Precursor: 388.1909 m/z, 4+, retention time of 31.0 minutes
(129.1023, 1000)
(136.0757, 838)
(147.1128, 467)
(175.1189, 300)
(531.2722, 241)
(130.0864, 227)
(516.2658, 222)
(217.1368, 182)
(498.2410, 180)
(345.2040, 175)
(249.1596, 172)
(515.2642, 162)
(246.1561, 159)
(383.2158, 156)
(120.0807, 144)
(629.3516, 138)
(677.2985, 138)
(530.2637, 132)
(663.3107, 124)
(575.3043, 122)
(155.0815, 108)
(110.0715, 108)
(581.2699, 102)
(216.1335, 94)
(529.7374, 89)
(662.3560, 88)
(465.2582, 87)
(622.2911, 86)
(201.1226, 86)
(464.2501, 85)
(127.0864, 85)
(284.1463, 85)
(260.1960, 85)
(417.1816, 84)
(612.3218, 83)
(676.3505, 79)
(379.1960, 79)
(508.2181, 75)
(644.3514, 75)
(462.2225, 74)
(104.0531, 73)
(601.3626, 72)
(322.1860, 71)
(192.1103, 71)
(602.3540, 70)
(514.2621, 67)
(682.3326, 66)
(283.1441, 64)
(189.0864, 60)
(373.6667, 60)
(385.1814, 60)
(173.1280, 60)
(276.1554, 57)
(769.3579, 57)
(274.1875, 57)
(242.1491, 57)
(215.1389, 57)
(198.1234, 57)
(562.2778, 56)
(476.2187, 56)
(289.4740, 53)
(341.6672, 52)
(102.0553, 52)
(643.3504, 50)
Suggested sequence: SKYLAT[-18.0106]ASTM[+15.9949]DHAR - 80%
Neutral mass: 1548.734 Da
Ion assignments: [(104.0531, "imm(M)"), (110.0715, "imm(H)"), (136.0757, "imm(Y)"), (175.1189, "y_1+"), (192.1103, "y_3++"), (198.1234, "b_2-H2O+"), (216.1335, "b_2+"), (246.1561, "y_2+"), (341.6672, "y_6-CH4SO++"), (373.6667, "y_6++"), (379.1960, "b_3+"), (383.2158, "y_3+"), (385.1814, "y_7-CH4SO++"), (417.1816, "y_7++"), (498.2410, "y_4+"), (529.7374, "y_10++"), (769.3579, "y_7-CH4SO+")]

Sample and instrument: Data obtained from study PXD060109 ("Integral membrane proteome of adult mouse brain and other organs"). The biological material was derived from Mus musculus. Proteins were subjected to digestion with trypsin.